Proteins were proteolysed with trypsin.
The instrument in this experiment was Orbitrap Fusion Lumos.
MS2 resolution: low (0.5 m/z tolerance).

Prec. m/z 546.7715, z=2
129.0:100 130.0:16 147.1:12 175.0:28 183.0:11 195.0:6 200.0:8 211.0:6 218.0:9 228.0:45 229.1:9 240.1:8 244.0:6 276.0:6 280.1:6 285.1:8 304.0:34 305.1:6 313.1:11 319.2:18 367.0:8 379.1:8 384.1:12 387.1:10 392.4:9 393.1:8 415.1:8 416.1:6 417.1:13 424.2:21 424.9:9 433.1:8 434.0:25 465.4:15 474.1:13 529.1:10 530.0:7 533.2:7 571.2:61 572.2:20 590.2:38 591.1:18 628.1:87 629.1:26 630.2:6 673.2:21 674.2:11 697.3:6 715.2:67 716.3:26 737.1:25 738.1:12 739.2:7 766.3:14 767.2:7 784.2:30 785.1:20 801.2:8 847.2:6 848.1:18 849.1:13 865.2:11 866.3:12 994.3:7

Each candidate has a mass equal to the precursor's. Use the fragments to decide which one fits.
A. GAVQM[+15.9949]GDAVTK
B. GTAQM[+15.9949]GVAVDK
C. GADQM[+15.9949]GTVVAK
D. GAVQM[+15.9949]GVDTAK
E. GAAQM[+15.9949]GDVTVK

Option D. In terms of matched b and y ions, the counts are 8 for A, 1 for B, 7 for C, 11 for D and 4 for E.

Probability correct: 0.99
What each peak is:
ion	m/z
b2	129.0
y1	147.1
b3-NH3	211.0
y2	218.0
b3	228.0
y3	319.2
y4-NH3	417.1
y8++	433.1
y4	434.0
y5	533.2
y6	590.2
y6 M+1	591.1
y7	737.1
y7 M+1	738.1
y8	865.2